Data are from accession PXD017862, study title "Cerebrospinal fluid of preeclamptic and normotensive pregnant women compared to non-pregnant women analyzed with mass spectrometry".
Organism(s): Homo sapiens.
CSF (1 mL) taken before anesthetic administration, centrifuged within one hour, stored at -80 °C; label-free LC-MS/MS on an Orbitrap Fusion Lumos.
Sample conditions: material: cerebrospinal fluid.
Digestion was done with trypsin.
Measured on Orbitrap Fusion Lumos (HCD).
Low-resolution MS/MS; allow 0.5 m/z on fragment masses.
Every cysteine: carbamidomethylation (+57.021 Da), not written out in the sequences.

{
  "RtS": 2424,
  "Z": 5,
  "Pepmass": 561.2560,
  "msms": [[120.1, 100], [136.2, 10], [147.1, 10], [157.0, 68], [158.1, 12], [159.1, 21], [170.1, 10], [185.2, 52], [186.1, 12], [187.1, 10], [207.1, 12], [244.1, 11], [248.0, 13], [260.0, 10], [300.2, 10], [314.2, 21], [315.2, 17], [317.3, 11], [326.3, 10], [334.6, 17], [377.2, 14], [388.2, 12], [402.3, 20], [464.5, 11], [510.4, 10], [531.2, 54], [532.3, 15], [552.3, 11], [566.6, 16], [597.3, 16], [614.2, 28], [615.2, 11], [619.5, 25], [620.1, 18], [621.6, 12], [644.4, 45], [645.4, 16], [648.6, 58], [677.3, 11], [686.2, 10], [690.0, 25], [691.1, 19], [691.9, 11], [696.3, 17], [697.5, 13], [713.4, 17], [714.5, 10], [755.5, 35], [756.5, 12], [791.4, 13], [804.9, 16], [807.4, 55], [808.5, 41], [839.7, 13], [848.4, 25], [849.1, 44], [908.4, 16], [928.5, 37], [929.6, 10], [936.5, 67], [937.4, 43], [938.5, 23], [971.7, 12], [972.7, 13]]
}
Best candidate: WQQGNVFSCSVMHEALHNHYTQ[+0.9840]K
Confidence: 95%
Competing matches: nothing close
Monoisotopic mass: 2801.2439 Da; Error: -0.1 ppm; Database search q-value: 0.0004; Measured neutral mass: 2801.244 Da
Annotated peaks: immonium F = 120.1, y16³⁺ = 648.6, y7 or y15²⁺ = 928.5, y12²⁺ = 755.5, b5 = 614.2, y11²⁺ = 690.0, y14²⁺ = 848.4, immonium W = 159.1, b6 = 713.4, b6-NH3 = 696.3, y13²⁺ = 804.9, b5-NH3 = 597.3, y3 = 377.2, y6 = 791.4, y5 = 677.3, b5 iso1 = 615.2, y1 = 147.1, b6 iso1 = 714.5, immonium Y = 136.2